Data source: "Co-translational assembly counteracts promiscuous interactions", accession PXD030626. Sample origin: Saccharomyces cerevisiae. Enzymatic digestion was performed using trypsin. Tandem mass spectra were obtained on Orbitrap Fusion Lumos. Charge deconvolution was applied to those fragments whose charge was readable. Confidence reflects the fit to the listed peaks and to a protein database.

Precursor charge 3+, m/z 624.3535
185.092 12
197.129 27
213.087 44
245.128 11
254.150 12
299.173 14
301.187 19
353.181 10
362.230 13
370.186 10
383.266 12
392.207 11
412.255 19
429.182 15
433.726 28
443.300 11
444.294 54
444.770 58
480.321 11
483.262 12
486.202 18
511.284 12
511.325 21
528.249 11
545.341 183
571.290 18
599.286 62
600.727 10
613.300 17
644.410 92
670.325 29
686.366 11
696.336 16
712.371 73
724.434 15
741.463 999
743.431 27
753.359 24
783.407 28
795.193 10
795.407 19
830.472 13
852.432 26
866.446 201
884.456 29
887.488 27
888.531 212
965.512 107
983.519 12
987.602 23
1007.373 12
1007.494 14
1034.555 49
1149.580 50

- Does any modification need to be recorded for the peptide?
  None to report.

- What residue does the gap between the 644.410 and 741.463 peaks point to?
  They sit 97.053 apart, and that matches proline (P) (residue mass 97.053).

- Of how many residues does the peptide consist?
  18 residues long.

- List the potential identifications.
  IGPMEAIATVFPVTGLVR - confident

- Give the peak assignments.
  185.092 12 ?
197.129 27 internal PV
213.087 44 ?
245.128 11 internal FP
254.150 12 ?
299.173 14 ?
301.187 19 ?
353.181 10 ?
362.230 13 y7-H2O++
370.186 10 ?
383.266 12 ?
392.207 11 ?
412.255 19 ?
429.182 15 internal PMEA
433.726 28 ?
443.300 11 ?
444.294 54 y4
444.770 58 y8++
480.321 11 ?
483.262 12 ?
486.202 18 ?
511.284 12 ?
511.325 21 ?
528.249 11 b5
545.341 183 y5
571.290 18 a6
599.286 62 b6
600.727 10 ?
613.300 17 internal PMEAIA
644.410 92 y6
670.325 29 ?
686.366 11 ?
696.336 16 ?
712.371 73 b7
724.434 15 y7-NH3
741.463 999 y7
743.431 27 ?
753.359 24 ?
783.407 28 b8
795.193 10 ?
795.407 19 ?
830.472 13 ?
852.432 26 ?
866.446 201 b9-H2O
884.456 29 b9
887.488 27 ?
888.531 212 y8
965.512 107 b10-H2O
983.519 12 b10
987.602 23 y9
1007.373 12 ?
1007.494 14 ?
1034.555 49 ?
1149.580 50 ?

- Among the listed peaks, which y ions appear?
  y4, y5, y6, y7, y8 and y9.

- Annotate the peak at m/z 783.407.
  The peak at m/z 783.407 comes from b8, that is, the first 8 residues (IGPMEAIA), charge 1+.

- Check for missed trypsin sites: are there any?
  None were missed.

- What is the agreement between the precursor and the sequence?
  The mass error is 0.0 ppm, as the calculated m/z is 624.3535.